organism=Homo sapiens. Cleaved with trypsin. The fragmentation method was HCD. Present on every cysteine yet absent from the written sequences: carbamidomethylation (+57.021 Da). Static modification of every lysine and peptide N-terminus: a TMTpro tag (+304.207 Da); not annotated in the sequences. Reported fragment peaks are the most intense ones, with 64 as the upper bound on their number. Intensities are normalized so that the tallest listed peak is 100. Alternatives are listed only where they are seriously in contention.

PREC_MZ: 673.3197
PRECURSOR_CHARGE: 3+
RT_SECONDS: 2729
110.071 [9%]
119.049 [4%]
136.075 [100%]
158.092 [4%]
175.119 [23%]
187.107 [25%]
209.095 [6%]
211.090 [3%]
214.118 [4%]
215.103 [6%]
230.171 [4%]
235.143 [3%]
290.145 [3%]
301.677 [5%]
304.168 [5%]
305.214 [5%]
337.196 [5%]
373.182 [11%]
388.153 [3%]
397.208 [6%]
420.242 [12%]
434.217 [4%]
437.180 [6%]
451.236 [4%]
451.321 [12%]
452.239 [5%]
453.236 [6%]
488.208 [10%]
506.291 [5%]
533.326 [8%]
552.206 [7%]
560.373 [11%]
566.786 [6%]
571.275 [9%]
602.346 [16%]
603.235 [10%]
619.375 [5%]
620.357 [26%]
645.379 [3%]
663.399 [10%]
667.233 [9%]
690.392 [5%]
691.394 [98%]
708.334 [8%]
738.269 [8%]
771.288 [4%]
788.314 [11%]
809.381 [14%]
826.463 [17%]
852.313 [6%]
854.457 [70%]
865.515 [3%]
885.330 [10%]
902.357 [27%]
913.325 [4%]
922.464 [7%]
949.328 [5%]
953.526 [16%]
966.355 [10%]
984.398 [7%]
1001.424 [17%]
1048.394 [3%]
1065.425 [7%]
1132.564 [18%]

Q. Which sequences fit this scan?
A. DLSAYVVNNADDM[+15.9949]DR (confidence 99%)

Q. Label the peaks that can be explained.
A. 175.119: y1; 290.145: y2; 437.180: y3; 552.206: y4; 667.233: y5; 738.269: y6; 852.313: y7; 966.355: y8; 1065.425: y9; 420.242: b1; 533.326: b2; 620.357: b3; 691.394: b4; 854.457: b5; 953.526: b6; 158.092: y1-NH3; 373.182: y3-CH4SO; 488.208: y4-CH4SO; 603.235: y5-CH4SO; 788.314: y7-CH4SO; 902.357: y8-CH4SO; 949.328: y8-NH3; 1001.424: y9-CH4SO; 1048.394: y9-NH3; 602.346: b3-H2O; 663.399: a4; 826.463: a5; 214.118: internal-VN; 136.075: imm Y; 305.214: whole tag

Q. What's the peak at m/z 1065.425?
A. mz=1065.425; ion=y9; description=the last 9 residues (VNNADDMDR), charge 1+